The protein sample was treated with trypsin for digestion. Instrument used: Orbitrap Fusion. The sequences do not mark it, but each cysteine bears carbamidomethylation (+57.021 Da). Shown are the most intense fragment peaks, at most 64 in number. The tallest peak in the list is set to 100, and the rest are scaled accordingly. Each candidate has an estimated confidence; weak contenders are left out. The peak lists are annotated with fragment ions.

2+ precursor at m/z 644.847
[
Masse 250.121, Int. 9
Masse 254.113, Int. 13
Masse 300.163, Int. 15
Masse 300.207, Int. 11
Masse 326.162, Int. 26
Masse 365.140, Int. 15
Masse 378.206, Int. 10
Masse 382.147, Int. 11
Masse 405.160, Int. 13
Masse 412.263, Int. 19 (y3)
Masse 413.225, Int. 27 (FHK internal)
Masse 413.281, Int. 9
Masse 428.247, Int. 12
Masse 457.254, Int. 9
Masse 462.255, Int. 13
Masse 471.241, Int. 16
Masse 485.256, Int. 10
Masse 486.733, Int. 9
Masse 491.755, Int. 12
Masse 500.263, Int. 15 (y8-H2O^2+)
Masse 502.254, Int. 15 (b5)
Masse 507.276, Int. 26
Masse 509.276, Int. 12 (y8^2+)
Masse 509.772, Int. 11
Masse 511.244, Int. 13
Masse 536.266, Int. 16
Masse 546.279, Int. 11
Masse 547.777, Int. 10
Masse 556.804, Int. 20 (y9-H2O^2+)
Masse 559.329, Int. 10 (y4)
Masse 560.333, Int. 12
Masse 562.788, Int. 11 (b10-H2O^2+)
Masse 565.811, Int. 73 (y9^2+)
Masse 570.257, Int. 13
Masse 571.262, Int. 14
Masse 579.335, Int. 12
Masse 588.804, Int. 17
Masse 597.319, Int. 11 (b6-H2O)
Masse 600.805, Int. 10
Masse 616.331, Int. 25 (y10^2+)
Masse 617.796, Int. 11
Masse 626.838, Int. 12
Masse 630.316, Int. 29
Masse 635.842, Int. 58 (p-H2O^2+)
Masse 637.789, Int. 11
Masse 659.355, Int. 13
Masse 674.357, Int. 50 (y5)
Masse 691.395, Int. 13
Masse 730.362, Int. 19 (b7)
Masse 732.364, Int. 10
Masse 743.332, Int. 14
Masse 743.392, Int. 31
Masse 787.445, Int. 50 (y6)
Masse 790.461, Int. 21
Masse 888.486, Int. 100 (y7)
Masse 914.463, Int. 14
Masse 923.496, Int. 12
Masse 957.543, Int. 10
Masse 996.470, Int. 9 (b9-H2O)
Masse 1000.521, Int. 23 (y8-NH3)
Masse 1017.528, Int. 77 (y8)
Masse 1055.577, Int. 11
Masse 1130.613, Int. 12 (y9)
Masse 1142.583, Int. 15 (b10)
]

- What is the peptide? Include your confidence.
  * GTIETLDFHKK [0.99]

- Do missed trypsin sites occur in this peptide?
  Cleavage was missed after K10, for a total of 1.

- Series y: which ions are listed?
  y3, y4, y5, y6, y7, y8, y9 and y10.

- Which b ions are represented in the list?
  b5, b7 and b10.